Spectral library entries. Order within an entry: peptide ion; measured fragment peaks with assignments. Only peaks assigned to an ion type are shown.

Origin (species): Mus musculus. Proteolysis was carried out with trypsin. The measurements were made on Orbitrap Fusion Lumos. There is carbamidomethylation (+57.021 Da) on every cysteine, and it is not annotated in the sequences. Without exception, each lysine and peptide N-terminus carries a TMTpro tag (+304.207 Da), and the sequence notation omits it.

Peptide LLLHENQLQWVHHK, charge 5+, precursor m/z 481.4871
101.071	151	imm(Q)
102.056	55	imm(E)
110.072	999	imm(H)
159.093	122	imm(W)
237.136	44	VH internal
251.152	50	LH internal
267.112	39	HE internal
275.126	69	HH internal
294.695	189	y2²⁺
305.215	167	intact tag
363.224	199	y3²⁺
381.153	33	HEN internal
390.305	55	a1
391.268	207	b4²⁺
412.759	52	y4²⁺
418.301	220	b1
423.217	50	WVH internal
451.322	431	y1
455.790	226	b5²⁺
505.799	70	y5²⁺
506.298	75	y5²⁺ iso1
512.812	381	b6²⁺
531.386	209	b2
561.321	127	y6-NH3²⁺
561.821	137	y6-NH3²⁺ iso1
568.329	115	b7-NH3²⁺
576.843	210	b7²⁺
588.381	358	y2
644.470	476	b3
725.442	77	y3
781.523	26	b4
Reliability: near certain